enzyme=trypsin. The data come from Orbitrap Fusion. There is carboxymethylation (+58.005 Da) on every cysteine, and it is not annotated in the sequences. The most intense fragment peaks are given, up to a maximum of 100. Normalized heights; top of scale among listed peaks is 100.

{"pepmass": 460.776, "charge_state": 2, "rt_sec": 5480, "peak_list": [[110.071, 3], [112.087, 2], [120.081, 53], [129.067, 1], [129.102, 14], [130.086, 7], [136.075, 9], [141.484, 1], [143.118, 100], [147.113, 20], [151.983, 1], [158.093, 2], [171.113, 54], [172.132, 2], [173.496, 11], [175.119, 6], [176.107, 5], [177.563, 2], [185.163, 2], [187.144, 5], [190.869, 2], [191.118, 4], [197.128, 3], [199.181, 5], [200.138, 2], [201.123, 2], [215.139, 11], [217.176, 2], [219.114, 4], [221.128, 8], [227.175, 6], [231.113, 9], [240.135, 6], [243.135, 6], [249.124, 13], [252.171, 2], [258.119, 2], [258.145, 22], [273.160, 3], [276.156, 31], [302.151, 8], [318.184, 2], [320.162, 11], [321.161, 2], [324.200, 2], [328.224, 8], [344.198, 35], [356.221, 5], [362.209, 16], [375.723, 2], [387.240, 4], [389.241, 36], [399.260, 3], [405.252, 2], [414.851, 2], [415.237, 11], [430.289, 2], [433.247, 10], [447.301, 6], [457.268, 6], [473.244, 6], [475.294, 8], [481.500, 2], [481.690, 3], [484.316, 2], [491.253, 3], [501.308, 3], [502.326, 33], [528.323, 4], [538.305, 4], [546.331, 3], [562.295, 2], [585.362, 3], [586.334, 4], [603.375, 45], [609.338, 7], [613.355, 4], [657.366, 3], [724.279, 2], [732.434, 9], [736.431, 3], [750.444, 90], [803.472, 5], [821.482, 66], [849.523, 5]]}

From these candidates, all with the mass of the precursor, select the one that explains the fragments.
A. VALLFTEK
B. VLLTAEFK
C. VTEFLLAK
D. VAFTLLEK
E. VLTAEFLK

Candidate D. How many b and y ions does each candidate match? 6 for A, 2 for B, 3 for C, 10 for D and 2 for E.

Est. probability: 99%
What each peak is: 147.113 (y1), 276.156 (y2), 389.241 (y3), 502.326 (y4), 603.375 (y5), 750.444 (y6), 375.723 (y6^2), 821.482 (y7), 171.113 (b2), 318.184 (b3), 129.102 (y1-H2O), 130.086 (y1-NH3), 258.145 (y2-H2O), 484.316 (y4-H2O), 585.362 (y5-H2O), 732.434 (y6-H2O), 803.472 (y7-H2O), 143.118 (a2), 187.144 (internal TL-CO), 191.118 (internal AF-CO), 197.128 (internal TL-H2O), 199.181 (internal LL-CO), 215.139 (internal TL), 219.114 (internal AF), 221.128 (internal FT-CO), 227.175 (internal LL), 231.113 (internal FT-H2O), 243.135 (internal LE), 249.124 (internal FT), 302.151 (internal AFT-H2O), 320.162 (internal AFT), 328.224 (internal TLL), 344.198 (internal FTL-H2O), 356.221 (internal LLE), 362.209 (internal FTL), 433.247 (internal AFTL), 457.268 (internal TLLE), 475.294 (internal FTLL), 120.081 (immonium F)